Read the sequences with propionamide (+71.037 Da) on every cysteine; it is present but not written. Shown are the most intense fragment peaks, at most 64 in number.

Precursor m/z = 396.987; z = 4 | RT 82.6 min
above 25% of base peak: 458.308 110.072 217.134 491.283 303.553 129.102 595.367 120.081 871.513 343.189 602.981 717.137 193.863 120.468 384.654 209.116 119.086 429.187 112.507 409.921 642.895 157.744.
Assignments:
y4: 458.31
y5: 595.37
y7: 871.51
y12^3: 491.28
H immonium: 110.07
F immonium: 120.08
First choice: LPFKEVYLHAIVR
Reliability: 90%
Modifications: none; Chemical formula: C77H121N19O17; Source protein: Valine--tRNA ligase (VARS1, E1BLV6); Neutral mass: 1583.919 Da

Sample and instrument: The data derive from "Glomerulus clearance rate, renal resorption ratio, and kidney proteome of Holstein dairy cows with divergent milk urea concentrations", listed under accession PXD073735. Taxonomy: Bos taurus. Experimental condition: strain: German Holstein; material: kidney cortex and medulla; medium: total mixed ration, 15% crude protein. Digest: trypsin. For these measurements the instrument was Q Exactive HF.